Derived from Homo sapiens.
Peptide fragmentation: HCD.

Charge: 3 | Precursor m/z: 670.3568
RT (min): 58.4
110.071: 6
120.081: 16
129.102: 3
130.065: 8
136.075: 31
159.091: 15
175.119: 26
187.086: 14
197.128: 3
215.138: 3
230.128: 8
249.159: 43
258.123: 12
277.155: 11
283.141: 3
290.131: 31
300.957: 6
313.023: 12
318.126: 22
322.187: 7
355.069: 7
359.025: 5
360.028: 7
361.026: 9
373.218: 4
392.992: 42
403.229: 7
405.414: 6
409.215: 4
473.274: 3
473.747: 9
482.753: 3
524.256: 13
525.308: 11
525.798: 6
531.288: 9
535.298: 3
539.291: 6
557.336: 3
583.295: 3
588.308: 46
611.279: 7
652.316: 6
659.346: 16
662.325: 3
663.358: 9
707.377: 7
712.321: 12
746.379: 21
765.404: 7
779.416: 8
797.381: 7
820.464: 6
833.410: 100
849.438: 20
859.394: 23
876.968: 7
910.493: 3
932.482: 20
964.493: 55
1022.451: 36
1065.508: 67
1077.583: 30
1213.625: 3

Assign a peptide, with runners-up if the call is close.
AWTAVHLANIVSSAGQLDR
How sure: almost certain, 99%
Also possible: none found

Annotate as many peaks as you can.
110.07 (immonium H) | 159.09 (immonium W) | 175.12 (y1+) | 230.13 (a2+) | 258.12 (b2+) | 322.19 (internal HLA) | 403.23 (y3+) | 473.75 (b9-H2O++) | 482.75 (b9++) | 531.29 (y4+) | 539.29 (b10++) | 588.31 (y5+) | 659.35 (y6+) | 663.36 (y13-H2O++) | 746.38 (y7+) | 779.42 (b7+) | 833.41 (y8+) | 932.48 (y9+) | 964.49 (b9+) | 1077.58 (b10+) | 1213.63 (y12-NH3+)

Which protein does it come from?
Dedicator of cytokinesis protein 6 (DOCK6, Q96HP0), residues 395 to 413.

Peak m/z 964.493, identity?
The peak at m/z 964.493 comes from b9+, that is, the first 9 residues (AWTAVHLAN), charge 1+.